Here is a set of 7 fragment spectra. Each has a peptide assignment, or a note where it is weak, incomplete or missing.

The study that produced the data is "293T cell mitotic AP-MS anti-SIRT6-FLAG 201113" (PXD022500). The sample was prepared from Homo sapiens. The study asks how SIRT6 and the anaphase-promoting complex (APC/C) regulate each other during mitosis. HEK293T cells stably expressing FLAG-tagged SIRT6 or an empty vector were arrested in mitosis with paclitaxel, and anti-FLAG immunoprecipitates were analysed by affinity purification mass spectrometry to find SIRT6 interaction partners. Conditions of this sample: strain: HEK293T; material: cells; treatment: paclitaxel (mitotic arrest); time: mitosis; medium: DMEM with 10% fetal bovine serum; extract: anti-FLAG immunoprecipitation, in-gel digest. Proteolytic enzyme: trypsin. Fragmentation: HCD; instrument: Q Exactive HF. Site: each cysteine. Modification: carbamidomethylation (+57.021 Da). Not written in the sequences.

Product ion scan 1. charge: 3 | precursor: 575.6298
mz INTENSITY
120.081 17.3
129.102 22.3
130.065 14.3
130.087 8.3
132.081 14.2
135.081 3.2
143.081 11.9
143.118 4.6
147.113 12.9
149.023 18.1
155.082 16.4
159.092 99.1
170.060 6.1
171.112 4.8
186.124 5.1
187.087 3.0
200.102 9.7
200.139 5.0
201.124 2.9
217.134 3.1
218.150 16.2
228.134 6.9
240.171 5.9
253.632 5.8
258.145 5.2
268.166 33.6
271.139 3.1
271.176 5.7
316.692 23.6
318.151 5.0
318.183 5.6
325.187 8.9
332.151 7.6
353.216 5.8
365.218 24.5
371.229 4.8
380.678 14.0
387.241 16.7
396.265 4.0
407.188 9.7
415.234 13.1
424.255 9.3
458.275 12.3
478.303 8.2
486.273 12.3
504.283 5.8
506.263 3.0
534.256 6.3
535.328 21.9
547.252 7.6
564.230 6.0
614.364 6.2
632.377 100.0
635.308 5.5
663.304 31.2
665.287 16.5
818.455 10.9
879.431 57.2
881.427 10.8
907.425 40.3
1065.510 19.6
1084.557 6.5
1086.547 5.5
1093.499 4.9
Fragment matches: {"y1 +K": 147.113, "y9": 907.425, "y10 +W": 1093.499, "y10^2+": 547.252, "b5": 632.377, "b5^2+": 316.692, "b6 +W": 818.455, "y1-18": 129.102, "y1-17": 130.087, "y8-18^2+": 380.678, "imm. F": 120.081, "imm. W": 159.092}
Assignment: KVFRTWESSGATNNK, 60%

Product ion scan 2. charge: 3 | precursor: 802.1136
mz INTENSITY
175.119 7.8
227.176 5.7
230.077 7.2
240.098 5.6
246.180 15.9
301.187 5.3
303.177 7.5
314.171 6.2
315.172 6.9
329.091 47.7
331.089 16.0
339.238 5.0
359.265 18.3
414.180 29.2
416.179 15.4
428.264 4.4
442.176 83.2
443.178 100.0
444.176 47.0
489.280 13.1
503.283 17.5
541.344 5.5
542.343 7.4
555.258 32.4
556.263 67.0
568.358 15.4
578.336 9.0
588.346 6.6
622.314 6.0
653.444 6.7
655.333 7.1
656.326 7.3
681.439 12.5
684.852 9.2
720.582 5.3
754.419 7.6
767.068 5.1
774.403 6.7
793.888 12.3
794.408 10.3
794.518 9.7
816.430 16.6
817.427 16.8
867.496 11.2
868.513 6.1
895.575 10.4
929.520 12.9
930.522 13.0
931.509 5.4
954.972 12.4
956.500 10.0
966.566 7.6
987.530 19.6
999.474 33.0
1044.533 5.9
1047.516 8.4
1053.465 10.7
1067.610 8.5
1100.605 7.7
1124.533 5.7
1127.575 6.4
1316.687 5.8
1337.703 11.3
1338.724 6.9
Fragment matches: {"y8": 999.474, "y9 +K": 1127.575, "y11 +PL": 1337.703, "b7": 754.419, "b8 +I": 867.496, "b9 +V": 966.566, "b10 +T": 1067.610, "y4-18": 556.263, "y14-17^2+": 817.427}
Assignment: KANLQQAIVTPLKPVDNTYYK, 90%
Backbone bonds with an ion: 6 of 20; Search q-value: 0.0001

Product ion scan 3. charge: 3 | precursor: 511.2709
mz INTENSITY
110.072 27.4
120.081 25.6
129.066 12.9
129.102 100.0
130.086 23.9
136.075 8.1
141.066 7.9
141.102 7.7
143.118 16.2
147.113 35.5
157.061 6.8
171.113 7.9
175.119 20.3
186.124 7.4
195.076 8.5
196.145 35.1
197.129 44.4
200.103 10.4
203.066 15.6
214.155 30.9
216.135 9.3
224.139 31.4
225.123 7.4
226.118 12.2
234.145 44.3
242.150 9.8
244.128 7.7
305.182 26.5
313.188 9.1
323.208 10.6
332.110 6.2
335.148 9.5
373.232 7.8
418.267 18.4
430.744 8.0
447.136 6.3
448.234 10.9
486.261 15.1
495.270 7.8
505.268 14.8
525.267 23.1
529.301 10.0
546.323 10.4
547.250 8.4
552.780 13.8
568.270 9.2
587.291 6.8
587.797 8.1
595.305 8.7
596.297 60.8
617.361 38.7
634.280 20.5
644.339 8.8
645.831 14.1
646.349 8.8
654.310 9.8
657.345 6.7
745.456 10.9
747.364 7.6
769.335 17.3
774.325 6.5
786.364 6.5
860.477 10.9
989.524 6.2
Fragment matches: {"y1 +K": 147.113, "y2 +S": 234.145, "y3 +A": 305.182, "y4 +L": 418.267, "y5 +Q": 546.323, "y6 +A": 617.361, "y7 +K": 745.456, "y7^2+": 373.232, "y8 +D": 860.477, "y8^2+": 430.744, "y9 +E": 989.524, "y9^2+": 495.270, "y10^2+ +D": 552.780, "y11^2+ +S": 596.297, "y12^2+ +V": 645.831, "b2 +QL": 242.150, "y1-18": 129.102, "y1-17": 130.086, "y2-18": 216.135, "y5-17": 529.301, "y9-18^2+": 486.261, "y11-18^2+": 587.291, "b2-18": 224.139, "b2-17": 225.123, "b3-18": 323.208, "b5-18": 525.267, "b6-18": 654.310, "b7-18": 769.335, "a2": 214.155, "p-18^3+": 505.268, "int. AQ": 200.103, "int. SD": 203.066, "int. DK": 244.128, "int. AQL": 313.188, "int. SDE": 332.110, "int. SDED": 447.136, "y11-18^2+ isotope": 587.797}
Assignment: QLVSDEDKAQLASK, 99%
Backbone bonds with an ion: 12 of 13; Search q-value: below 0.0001

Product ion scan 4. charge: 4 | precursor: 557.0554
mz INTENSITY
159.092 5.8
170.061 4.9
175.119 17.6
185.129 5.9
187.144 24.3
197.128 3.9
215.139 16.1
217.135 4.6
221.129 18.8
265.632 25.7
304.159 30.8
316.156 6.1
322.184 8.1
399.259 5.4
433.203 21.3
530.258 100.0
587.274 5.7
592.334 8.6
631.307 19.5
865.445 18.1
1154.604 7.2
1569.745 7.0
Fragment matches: {"y1 +R": 175.119, "y2 +E": 304.159, "y3 +E": 433.203, "y4 +P": 530.258, "y4^2+": 265.632, "y5 +T": 631.307, "y5^2+": 316.156, "b2 +IT": 215.139, "b4 +LA": 399.259, "b2-18": 197.128, "a2": 187.144, "int. LA": 185.129}
Assignment: ITLAEALLHPFFAGLTPEER, 90%
Backbone bonds with an ion: 7 of 19; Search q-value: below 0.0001

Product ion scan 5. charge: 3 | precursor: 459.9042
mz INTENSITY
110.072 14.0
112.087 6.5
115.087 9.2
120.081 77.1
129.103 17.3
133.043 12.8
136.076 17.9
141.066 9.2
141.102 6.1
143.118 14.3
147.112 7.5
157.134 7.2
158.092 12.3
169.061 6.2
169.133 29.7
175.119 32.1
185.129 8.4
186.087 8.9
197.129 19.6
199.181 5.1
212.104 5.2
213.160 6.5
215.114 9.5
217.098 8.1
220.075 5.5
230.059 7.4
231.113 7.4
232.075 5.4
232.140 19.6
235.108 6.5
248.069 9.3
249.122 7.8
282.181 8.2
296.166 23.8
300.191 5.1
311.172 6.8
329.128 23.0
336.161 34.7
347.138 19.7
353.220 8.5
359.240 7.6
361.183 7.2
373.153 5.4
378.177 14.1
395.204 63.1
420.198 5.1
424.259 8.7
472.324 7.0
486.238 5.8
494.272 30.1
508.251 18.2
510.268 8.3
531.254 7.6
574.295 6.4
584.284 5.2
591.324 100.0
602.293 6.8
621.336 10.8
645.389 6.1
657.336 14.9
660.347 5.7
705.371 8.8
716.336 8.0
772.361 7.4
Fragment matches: {"y1 +R": 175.119, "y2 +G": 232.140, "y3 +Y": 395.204, "y4 +V": 494.272, "y5 +P": 591.324, "y5^2+": 296.166, "y6 +N": 705.371, "b2 +CS": 248.069, "b3 +V": 347.138, "b5 +LA": 531.254, "b6 +A": 602.293, "y1-17": 158.092, "y2-17": 215.114, "y3-17": 378.177, "y5-17": 574.295, "b2-18": 230.059, "b3-18": 329.128, "b6-18": 584.284, "a1": 133.043, "a2": 220.075, "int. LA-28": 157.134, "int. PV-28": 169.133, "int. LA": 185.129, "int. AN": 186.087, "int. PV": 197.129, "int. NP": 212.104, "int. VL": 213.160, "int. SVL-18": 282.181, "int. SVL": 300.191, "int. NPV": 311.172, "imm. R-17": 112.087, "imm. Y": 136.076}
Assignment: CSVLAAANPVYGR, 99%
Backbone bonds with an ion: 10 of 12; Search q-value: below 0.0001

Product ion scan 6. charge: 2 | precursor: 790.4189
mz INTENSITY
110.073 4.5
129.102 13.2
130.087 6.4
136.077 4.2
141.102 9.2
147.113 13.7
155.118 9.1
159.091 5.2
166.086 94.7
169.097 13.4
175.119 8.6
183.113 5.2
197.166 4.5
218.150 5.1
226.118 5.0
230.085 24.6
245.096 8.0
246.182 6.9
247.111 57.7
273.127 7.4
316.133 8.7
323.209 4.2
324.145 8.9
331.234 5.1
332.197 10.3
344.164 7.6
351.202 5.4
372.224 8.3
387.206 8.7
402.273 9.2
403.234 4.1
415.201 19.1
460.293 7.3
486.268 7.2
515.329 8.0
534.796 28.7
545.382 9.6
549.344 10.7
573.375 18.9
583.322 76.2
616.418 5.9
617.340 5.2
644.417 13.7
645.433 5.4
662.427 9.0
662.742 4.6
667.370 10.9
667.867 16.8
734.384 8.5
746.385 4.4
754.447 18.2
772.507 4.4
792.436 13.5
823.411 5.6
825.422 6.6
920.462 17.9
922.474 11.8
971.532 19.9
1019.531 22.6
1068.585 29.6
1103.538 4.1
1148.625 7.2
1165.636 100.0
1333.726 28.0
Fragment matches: {"y1 +K": 147.113, "y2 +V": 246.182, "y5 +NAW": 617.340, "y6 +E": 746.385, "y8 +PK": 971.532, "y8^2+": 486.268, "y9 +P": 1068.585, "y9^2+": 534.796, "y10 +P": 1165.636, "y10^2+": 583.322, "y12 +PA": 1333.726, "y12^2+": 667.370, "b2 +VM(ox)": 247.111, "b3 +P": 344.164, "b4 +A": 415.201, "y1-18": 129.102, "y1-17": 130.087, "b2-64": 183.113, "b4-64": 351.202, "a4": 387.206, "int. PA-28": 141.102, "int. PA": 169.097, "int. M(ox)P": 245.096, "int. M(ox)PA": 316.133, "int. PPK": 323.209, "imm. W": 159.091, "y12^2+ isotope": 667.867}
Assignment: VM(ox)PAPPPKENAWVK, 99%
Backbone bonds with an ion: 9 of 13; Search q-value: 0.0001

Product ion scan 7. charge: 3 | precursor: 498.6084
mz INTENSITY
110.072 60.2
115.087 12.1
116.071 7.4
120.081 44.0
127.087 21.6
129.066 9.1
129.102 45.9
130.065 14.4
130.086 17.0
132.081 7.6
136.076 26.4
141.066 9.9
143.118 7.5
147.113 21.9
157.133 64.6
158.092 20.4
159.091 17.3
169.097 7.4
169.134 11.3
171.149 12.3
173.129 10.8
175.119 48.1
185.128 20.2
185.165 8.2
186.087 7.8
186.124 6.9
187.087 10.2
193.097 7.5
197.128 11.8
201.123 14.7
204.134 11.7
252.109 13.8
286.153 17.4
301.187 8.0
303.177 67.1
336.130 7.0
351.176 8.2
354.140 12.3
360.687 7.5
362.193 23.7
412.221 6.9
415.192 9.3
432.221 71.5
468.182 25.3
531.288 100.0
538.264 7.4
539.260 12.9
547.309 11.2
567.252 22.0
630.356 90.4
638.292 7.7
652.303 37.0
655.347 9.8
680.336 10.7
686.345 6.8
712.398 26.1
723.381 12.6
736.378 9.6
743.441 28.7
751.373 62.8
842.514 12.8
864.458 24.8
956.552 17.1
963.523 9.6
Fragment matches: {"y1 +R": 175.119, "y3 +GA": 303.177, "y4 +E": 432.221, "y5 +V": 531.288, "y6 +V": 630.356, "y7 +L": 743.441, "y8 +V": 842.514, "y9 +N": 956.552, "y10^2+ +H": 547.309, "y12^2+ +SE": 655.347, "b2 +AL": 185.128, "b5 +SEH": 538.264, "b6 +N": 652.303, "b7 +V": 751.373, "b8 +L": 864.458, "b9 +V": 963.523, "y1-17": 158.092, "y3-17": 286.153, "y4-17": 415.192, "a2": 157.133, "a7": 723.381, "int. GA": 129.066, "int. LS-28": 173.129, "int. LS": 201.123, "int. HN": 252.109, "int. SEH-18": 336.130, "int. HNV": 351.176, "int. SEH": 354.140, "int. SEHN": 468.182, "imm. H": 110.072}
Assignment: ALSEHNVLVVEGAR, 99%
Backbone bonds with an ion: 10 of 13; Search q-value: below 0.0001